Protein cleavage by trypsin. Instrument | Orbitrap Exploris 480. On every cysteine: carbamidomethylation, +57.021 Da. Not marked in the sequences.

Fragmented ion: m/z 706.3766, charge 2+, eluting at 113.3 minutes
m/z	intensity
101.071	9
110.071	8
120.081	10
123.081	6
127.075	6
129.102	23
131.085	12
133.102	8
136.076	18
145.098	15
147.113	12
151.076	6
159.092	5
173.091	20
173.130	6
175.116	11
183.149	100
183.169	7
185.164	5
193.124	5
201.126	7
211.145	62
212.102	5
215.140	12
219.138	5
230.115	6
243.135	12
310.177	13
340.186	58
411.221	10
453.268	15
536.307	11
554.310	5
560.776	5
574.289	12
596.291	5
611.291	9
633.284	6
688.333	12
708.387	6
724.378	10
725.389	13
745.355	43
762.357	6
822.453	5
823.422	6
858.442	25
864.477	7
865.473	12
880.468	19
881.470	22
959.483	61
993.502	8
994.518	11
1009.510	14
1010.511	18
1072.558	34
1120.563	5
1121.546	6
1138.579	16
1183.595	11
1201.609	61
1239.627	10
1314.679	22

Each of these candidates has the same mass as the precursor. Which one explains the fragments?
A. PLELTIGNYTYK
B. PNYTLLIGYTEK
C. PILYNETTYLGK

A fits best. Tally of matched b and y ions: 15 for A, 3 for B and 4 for C.

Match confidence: 99%
Ions assigned:
| m/z | ion |
|---|---|
| 183.15 | a2 |
| 211.15 | b2 |
| 1201.61 | y10 |
| 959.48 | y8 |
| 340.19 | b3 |
| 745.36 | y6 |
| 1072.56 | y9 |
| 858.44 | y7 |
| 129.10 | y1-18 |
| 1314.68 | y11 |
| 136.08 | Y immonium |
| 453.27 | b4 |
| 310.18 | y2 |
| 688.33 | y5 |
| 147.11 | y1 |
| 243.14 | internal LE |
| 215.14 | internal LT |
| 574.29 | y4 |
| 1183.60 | y10-18 |
| 536.31 | b5-18 |
| 411.22 | y3 |
| 554.31 | b5 |